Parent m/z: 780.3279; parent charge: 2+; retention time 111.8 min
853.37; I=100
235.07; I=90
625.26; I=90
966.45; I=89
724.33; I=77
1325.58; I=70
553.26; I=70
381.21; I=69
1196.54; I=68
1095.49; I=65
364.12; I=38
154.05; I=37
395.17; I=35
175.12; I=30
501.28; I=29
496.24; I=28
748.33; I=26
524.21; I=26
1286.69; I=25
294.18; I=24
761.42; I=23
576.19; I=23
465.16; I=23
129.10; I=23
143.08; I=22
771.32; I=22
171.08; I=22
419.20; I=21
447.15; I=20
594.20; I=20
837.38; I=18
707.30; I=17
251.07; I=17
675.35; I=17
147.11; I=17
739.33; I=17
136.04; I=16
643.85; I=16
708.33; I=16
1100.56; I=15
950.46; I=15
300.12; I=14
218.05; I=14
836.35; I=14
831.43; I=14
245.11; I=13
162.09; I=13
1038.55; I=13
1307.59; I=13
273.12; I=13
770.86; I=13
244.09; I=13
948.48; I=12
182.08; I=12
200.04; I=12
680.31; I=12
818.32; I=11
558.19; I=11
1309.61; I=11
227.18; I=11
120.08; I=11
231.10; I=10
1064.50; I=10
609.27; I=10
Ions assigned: 175.12 -> y1 +R, 395.17 -> y3 +GM[Dioxidation], 524.21 -> y4 +E, 625.26 -> y5 +T, 724.33 -> y6 +V, 853.37 -> y7 +E, 966.45 -> y8 +L, 1095.49 -> y9 +E, 1196.54 -> y10 +T, 1325.58 -> y11 +E, 235.07 -> b2 +SM[Oxidation], 364.12 -> b3 +E, 465.16 -> b4 +T, 594.20 -> b5 +E, 171.08 -> b2-64, 300.12 -> b3-64, 447.15 -> b4-18, 576.19 -> b5-18, 818.32 -> b7-18, 748.33 -> precursor-64^2+, 771.32 -> precursor-18^2+, 231.10 -> ET internal
Assignment: SM[Oxidation]ETELEVTEGM[Dioxidation]R - 90%
Modified residues: oxidation on M2 and dioxidation on M12 | Mass error: -5.0 ppm | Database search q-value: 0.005 | Residues the ladder does not order: S1-M2, G11-M12

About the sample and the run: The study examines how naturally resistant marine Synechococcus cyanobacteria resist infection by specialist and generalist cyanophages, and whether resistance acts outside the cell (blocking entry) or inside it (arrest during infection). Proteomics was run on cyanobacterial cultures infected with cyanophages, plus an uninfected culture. Sample details: organism: Synechococcus; treatment: cyanophage infection. Protease: trypsin. Acquisition: HCD on Q Exactive.